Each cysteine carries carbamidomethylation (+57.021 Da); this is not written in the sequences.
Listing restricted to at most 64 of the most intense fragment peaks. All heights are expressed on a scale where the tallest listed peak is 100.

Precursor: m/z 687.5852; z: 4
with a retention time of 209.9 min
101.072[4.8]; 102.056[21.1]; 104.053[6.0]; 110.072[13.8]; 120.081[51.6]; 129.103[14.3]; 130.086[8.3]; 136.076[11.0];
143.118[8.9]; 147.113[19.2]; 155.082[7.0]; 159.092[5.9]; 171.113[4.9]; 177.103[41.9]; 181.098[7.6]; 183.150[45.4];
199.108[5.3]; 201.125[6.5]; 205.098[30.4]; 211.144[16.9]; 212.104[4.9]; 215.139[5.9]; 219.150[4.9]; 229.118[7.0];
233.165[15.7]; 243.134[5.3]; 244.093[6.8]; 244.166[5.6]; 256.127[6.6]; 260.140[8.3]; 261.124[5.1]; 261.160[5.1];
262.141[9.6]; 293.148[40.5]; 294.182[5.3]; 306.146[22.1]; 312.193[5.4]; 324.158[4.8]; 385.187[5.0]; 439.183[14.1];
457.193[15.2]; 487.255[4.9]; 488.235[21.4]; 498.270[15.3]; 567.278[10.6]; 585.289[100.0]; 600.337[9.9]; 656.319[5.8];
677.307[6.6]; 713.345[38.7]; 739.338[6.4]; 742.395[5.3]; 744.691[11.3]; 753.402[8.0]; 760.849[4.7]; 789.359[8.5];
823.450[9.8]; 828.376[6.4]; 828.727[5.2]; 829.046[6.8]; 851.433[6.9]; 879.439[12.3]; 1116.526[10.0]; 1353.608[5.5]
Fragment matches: 147.113 y1 +K, 262.141 y2 +D, 488.235 y4 +PE, 585.289 y5 +P, 293.148 y5^2, 713.345 y7 +GA, 1353.608 y12, 677.307 y12^2, 1116.526 y20^2, 744.691 y20^3, 205.098 b2 +GF, 306.146 b3 +T, 129.103 y1-H2O, 130.086 y1-NH3, 567.278 y5-H2O, 385.187 b4-H2O, 498.270 b5-H2O, 177.103 a2, 155.082 internal PG, 171.113 internal TP-CO, 181.098 internal TP-H2O, 183.150 internal PI-CO, 199.108 internal TP, 211.144 internal PI, 215.139 internal TI, 243.134 internal IE, 244.093 internal NE, 256.127 internal PGT, 294.182 internal TPI-H2O, 312.193 internal TPI, 324.158 internal PPE, 439.183 internal PPED, 102.056 immonium E, 104.053 immonium M, 110.072 immonium H, 120.081 immonium F, 159.092 immonium W
Likeliest peptide: GFTPIPGTIEMLHPWNNEGAPPEDK, 90%
Modifications: none | Molecular formula: C124H183N31O38S | Theoretical neutral mass: 2746.3061 Da | Share of listed intensity explained: 76% | Protein match: Desmoglein-2 (DSG2, Q14126) | Neutral mass: 2746.312 Da | Residues whose order the peaks leave open: G1-F2, P4-I5, P6-H13, P14-E18, G19-A20, P22-E23

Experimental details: Source species: Homo sapiens. The sample: material: colorectal tissue, microdissected cells (FFPE); clinical group: adenoma. The proteins underwent trypsin digestion. Fragmented using HCD.